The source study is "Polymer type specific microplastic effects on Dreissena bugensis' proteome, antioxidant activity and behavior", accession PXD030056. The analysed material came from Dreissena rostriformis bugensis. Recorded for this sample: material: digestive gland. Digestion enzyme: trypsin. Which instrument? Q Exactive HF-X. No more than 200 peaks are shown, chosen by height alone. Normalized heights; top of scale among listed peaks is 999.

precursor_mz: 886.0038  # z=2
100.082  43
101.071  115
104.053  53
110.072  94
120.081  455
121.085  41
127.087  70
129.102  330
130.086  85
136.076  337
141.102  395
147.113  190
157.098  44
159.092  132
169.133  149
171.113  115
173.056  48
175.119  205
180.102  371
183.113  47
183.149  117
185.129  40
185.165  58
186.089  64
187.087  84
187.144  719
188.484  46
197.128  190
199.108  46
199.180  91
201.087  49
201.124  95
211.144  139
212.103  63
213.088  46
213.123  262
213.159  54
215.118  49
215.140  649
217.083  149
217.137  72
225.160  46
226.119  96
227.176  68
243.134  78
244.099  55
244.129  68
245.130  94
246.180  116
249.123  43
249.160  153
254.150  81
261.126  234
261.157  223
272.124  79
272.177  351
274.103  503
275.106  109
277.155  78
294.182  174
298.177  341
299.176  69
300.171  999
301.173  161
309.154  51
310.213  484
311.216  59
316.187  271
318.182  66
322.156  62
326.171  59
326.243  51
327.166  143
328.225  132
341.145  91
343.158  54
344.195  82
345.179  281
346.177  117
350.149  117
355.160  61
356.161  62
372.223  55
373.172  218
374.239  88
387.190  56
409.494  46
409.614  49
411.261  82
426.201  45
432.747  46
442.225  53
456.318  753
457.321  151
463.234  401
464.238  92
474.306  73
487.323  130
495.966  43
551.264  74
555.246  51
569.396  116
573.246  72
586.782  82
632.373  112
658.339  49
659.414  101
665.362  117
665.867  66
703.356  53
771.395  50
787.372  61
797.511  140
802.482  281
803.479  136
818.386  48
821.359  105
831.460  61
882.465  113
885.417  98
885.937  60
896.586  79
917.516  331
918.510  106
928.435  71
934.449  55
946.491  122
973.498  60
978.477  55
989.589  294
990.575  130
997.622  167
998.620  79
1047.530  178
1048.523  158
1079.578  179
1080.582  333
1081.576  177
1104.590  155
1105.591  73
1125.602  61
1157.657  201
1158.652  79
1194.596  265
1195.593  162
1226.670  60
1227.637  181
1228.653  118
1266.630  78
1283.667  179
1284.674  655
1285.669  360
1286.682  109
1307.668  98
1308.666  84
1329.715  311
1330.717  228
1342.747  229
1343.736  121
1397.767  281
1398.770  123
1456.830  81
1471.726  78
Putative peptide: TITLGQC[Carbamidomethyl]TVDLLPLVK
Estimated probability: 99%
Mods: carbamidomethylation on C7
Elemental formula: C79H139N19O24S
Calculated monoisotopic mass: 1769.9961 Da
Error: -1.7 ppm
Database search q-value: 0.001
Source protein: Cilia- and flagella-associated protein 70 (DPMN_095020, A0A9D4R426)
Residues: 107-122
Residues whose order the peaks leave open: T1-I2, G5-Q6, D10-L11, P13-L14
Annotation:
101.071	imm Q
129.102	y1-H2O
130.086	y1-NH3
147.113	y1
187.144	a2
197.128	b2-H2O
215.140	b2
246.180	y2
298.177	b3-H2O
310.213	int. PLV
311.216	int. PLV isotope
316.187	b3
328.225	int. ITL
411.261	b4-H2O
456.318	y4
457.321	y4 isotope
569.396	y5
797.511	y7
896.586	y8
997.622	y9
998.620	y9 isotope
1157.657	y10
1158.652	y10 isotope
1342.747	y12